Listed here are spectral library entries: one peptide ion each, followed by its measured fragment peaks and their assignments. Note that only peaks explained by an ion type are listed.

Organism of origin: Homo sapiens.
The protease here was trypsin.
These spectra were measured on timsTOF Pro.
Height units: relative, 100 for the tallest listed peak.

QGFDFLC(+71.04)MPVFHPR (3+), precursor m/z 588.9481
409.23	4	y3+
431.16	10	b4-NH3+
442.23	4	y7++
448.18	4	b4+
550.23	12	int(DFLC(+71.04))
556.30	32	y4+
578.22	8	b5-NH3+
752.42	100	y6+
864.37	9	b7-H2O+
883.46	15	y7+
1057.51	6	y8+
How sure: 0.99

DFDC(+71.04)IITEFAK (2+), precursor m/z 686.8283
235.11	9	a2+
263.10	6	b2+
365.22	12	y3+
378.13	21	b3+
457.26	6	int(IITE)
491.25	5	int(ITEF)
494.27	9	y4+
524.18	11	a4+
552.18	14	b4+
595.31	58	y5+
708.40	100	y6+
803.46	4	y7-H2O+
821.48	62	y7+
995.52	34	y8+
1110.55	23	y9+
How sure: 0.99

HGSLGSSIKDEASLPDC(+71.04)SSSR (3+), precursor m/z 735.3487
411.68	2	y7++
482.74	2	b10-H2O++
491.75	6	b10++
521.24	2	b6-H2O+
610.26	2	y5+
626.29	2	b7+
669.28	2	y12++
682.84	4	b14-H2O++
691.85	5	b14++
707.29	2	y6-H2O+
731.37	2	b15-H2O++
739.37	4	b8+
822.35	15	y7+
876.91	2	y16++
1022.45	2	y9+
1093.50	4	y10+
2066.97	8	y20+
2204.03	100	precursor+
How sure: 0.99

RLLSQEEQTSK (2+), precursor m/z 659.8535
234.15	1	y2+
335.20	1	y3+
383.28	1	b3+
463.25	1	y4+
534.27	2	b9-H2O++
650.85	4	precursor-H2O++
710.38	1	b6-NH3+
727.41	5	b6+
828.46	2	a7+
856.45	2	b7+
984.51	4	b8+
1085.55	3	b9+
1172.59	2	b10+
1318.70	100	precursor+
How sure: 0.99